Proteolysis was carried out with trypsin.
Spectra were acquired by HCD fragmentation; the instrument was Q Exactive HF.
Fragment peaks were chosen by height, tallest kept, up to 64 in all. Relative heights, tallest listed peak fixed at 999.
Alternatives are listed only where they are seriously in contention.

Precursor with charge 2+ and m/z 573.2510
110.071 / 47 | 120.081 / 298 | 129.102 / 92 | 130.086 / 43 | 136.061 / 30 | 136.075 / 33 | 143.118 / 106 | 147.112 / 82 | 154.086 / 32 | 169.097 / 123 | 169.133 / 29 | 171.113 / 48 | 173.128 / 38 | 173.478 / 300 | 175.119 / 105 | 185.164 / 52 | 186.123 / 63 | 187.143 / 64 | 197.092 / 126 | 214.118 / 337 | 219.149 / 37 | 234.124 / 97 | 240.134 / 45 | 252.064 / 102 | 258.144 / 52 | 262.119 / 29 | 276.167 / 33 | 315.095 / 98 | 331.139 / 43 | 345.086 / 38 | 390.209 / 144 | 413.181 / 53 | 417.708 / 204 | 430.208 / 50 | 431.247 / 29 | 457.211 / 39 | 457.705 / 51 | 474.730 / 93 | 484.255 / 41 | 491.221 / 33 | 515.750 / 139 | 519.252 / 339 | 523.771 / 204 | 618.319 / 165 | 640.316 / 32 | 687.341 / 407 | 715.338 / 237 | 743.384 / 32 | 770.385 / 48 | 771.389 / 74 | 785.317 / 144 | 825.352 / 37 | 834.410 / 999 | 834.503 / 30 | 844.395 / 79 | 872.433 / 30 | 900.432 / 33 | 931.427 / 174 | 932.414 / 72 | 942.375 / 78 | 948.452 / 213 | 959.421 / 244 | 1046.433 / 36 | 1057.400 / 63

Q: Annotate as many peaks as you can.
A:
m/z 834.410: y7-H3PO4
m/z 687.341: y6-H3PO4
m/z 519.252: y4
m/z 214.118: b2
m/z 120.081: F immonium
m/z 948.452: y8-H3PO4
m/z 417.708: y7-H3PO4++
m/z 618.319: y5
m/z 785.317: y6
m/z 390.209: y3
m/z 197.092: b2-NH3
m/z 175.119: y1
m/z 234.124: internal NF-CO
m/z 474.730: y8-H3PO4++
m/z 186.123: a2
m/z 430.208: b4-H3PO4
m/z 1046.433: y8
m/z 276.167: y2
m/z 262.119: internal NF

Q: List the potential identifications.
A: VNFS[Phospho]VENTR, probability 99%

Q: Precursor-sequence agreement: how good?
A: The m/z calculates to 573.2530, so the error is -3.5 ppm.

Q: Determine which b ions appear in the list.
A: b2.

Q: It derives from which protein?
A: DNA-directed RNA polymerase subunit alpha (rpoA, T0D886), residues 174 to 182.